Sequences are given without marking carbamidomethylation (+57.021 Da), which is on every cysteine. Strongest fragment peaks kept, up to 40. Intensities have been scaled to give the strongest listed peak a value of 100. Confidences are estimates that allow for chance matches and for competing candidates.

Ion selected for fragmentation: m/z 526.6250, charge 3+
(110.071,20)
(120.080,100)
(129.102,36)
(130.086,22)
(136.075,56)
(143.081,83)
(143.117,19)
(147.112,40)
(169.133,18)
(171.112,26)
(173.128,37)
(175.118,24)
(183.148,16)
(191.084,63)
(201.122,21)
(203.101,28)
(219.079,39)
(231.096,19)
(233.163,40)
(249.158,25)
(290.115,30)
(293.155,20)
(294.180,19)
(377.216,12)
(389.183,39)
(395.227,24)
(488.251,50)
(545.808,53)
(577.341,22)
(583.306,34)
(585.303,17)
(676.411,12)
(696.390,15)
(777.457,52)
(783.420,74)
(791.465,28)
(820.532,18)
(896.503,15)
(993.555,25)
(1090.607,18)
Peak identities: F immonium at 120.080 | y1-H2O at 129.102 | y1-NH3 at 130.086 | internal AV-CO at 143.117 | y1 at 147.112 | internal AV at 171.112 | internal IS-CO at 173.128 | a2 at 191.084 | internal IS at 201.122 | internal TT at 203.101 | b2 at 219.079 | b3 at 290.115 | y2 at 294.180 | y3-H2O at 377.216 | b4 at 389.183 | y3 at 395.227 | b5 at 488.251 | y10(2+) at 545.808 | y5 at 583.306 | b6 at 585.303 | y6 at 696.390 | y7 at 783.420 | y8 at 896.503 | y9 at 993.555 | y10 at 1090.607
Candidate: SMAVVPPISLSTTFK (high)
PTMs: none | Formula: C72H120N16O21S | Bonds covered: 12 of 14 | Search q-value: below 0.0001 | Protein match: Cystathionine gamma-lyase (CTH, A0A671Z3D7) | Organism: Sparus aurata | Neutral mass: 1576.853 Da

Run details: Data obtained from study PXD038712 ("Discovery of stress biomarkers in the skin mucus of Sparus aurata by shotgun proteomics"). Sample organism: Sparus aurata. Experimental condition: material: skin mucus; treatment: hypoxia. Digestion protease: trypsin. Acquired on Q Exactive.